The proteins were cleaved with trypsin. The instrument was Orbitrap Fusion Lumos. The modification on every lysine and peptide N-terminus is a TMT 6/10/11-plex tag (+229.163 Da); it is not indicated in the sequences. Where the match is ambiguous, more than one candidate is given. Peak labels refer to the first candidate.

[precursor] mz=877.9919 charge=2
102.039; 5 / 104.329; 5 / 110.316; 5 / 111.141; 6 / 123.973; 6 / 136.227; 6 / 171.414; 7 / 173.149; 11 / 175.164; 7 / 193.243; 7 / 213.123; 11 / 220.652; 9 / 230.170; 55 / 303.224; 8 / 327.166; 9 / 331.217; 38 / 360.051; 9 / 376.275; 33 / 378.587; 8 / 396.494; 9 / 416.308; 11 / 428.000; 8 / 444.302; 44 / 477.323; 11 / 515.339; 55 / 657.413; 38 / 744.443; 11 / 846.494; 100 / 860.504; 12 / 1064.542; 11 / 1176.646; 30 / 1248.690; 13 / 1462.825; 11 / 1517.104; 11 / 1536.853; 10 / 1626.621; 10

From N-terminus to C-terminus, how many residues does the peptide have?
Peptide length = 12 residues.

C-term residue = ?
Lysine, written K.

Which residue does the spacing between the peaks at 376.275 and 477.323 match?
Gap of 101.048 observed, consistent with residue mass 101.048 for threonine (T).

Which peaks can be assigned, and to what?
  376.275 y1 +K
  477.323 y2 +T
  331.217 b1 +T
  444.302 b2 +L
  515.339 b3 +A
  860.504 b6 +PTF
  657.413 y4-CH4SO
  744.443 y5-CH4SO
  1176.646 y9-CH4SO
  303.224 a1
  416.308 a2
  230.170 cleaved tag

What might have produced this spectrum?
TLAPTFSSPM(ox)TK (99%)

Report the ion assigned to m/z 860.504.
m/z 860.504 = b6; the first 6 residues (TLAPTF), charge 1+.